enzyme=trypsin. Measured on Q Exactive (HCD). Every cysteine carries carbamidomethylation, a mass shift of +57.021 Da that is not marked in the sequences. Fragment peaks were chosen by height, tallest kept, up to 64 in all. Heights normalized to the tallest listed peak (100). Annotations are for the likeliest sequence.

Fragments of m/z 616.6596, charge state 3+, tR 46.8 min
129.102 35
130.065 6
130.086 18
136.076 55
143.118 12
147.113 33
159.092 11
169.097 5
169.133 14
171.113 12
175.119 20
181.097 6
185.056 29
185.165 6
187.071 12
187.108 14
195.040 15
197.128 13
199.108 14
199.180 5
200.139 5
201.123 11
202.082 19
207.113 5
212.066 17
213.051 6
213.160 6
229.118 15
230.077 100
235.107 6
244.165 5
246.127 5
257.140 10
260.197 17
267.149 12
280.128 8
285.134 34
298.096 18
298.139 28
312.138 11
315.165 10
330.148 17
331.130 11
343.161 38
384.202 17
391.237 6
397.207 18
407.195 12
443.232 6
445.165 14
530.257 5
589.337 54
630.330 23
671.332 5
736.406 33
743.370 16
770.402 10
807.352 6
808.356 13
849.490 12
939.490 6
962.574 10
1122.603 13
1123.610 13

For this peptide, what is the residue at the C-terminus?
Lysine, i.e. K.

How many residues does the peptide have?
15 residues in total.

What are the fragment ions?
y1-H2O = 129.10; y1-NH3 = 130.09; y1 = 147.11; a2 = 202.08; b2-H2O = 212.07; b2-NH3 = 213.05; b2 = 230.08; y2 = 260.20; int(PTM-H2O) = 312.14; a3 = 315.17; int(PTM) = 330.15; b3 = 343.16; int(VFH) = 384.20; y3 = 391.24; int(PTML) = 443.23; int(FHC) = 445.17; y5 = 589.34; y10^2+ = 630.33; y6 = 736.41; y7 = 849.49; y8 = 962.57; y9 = 1122.60; y9 13C = 1123.61

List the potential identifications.
DNIVFHCIIFPTMLK
Posterior probability: 99%
Runners-up: none in contention

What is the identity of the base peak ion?
What appears at m/z 230.077 is b2, namely the first 2 residues (DN), charge 1+.

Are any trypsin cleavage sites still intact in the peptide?
None present.